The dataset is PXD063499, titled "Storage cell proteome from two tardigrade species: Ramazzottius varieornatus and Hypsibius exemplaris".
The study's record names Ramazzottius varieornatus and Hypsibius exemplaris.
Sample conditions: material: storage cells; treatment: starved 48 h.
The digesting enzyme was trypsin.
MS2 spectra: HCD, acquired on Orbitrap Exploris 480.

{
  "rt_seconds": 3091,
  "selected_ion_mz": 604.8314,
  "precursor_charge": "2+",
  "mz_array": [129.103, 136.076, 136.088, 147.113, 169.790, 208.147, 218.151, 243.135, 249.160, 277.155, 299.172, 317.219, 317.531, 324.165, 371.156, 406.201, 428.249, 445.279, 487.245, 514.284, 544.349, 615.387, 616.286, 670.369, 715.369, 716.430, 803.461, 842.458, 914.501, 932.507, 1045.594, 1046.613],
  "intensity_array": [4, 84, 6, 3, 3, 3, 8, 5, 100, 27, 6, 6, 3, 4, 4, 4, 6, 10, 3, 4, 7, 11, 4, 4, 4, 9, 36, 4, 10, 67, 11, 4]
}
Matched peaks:
- y1, 147.113
- y2, 218.151
- y3, 317.219
- y4, 445.279
- y5, 544.349
- y6, 615.387
- y7, 716.430
- y8, 803.461
- y9, 932.507
- y10, 1045.594
- b2, 277.155
- b3, 406.201
- y1-18, 129.103
- y4-17, 428.249
- y9-18, 914.501
- a2, 249.160
- LE internal, 243.135
- AVQ internal, 299.172
- Y immonium, 136.076
Hits:
1. YLESTAVQVAK (very high)
Mods: none
Calculated mass: 1207.6449 Da
Mass error: +2.8 ppm
Cleavages seen: 10 of 10
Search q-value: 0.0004
Protein's organism: Hypsibius exemplaris
Measured neutral mass: 1207.648 Da
Residues whose order the peaks leave open: none